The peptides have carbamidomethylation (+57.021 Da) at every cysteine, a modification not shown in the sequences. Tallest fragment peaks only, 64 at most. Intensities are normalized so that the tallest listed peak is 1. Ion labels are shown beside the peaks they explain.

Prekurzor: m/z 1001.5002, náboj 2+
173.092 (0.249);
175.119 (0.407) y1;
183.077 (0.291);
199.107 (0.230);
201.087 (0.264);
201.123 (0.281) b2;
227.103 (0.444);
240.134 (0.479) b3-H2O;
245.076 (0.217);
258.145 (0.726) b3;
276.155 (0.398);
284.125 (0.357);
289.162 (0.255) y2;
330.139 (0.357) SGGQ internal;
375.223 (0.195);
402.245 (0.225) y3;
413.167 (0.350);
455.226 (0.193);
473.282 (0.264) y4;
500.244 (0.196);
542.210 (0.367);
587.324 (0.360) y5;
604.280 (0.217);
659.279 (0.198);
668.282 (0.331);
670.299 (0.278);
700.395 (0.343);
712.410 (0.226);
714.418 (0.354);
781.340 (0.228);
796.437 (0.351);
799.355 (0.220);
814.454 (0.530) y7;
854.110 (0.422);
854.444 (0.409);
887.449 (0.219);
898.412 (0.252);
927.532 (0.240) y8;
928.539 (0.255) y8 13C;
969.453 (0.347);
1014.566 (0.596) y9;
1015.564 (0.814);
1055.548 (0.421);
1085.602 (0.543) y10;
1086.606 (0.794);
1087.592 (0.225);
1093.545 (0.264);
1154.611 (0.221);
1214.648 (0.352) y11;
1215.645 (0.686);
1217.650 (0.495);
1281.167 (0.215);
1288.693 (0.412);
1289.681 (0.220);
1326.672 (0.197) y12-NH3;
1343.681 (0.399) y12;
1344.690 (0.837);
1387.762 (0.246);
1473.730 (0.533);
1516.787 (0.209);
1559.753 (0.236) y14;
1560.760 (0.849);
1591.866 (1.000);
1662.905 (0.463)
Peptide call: LSGGQSEEEASLNLNAINR - secure
Molecular formula: C81H136N26O33
Calculated monoisotopic mass: 2000.9763 Da
Mass error: +4.8 ppm
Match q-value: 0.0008
From protein: Fructose-bisphosphate aldolase (ALDOC, A0A6J2FPD2)
Protein's organism: Zalophus californianus
Observed mass: 2000.986 Da

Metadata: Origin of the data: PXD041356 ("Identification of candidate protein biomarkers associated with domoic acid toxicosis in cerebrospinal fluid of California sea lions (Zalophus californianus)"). The sample derives from Zalophus californianus. Proteomics of cerebrospinal fluid from stranded California sea lions to find candidate biomarkers of domoic acid toxicosis. Animals were grouped as acute toxicosis (n=8), chronic toxicosis (n=19) or no toxicosis (n=13), with 40 post-mortem CSF samples analysed label-free. Conditions of this sample: material: cerebrospinal fluid; setting: stranded animals in rehabilitation, collected post-mortem. The proteins underwent trypsin digestion. Which instrument? Orbitrap Fusion Lumos.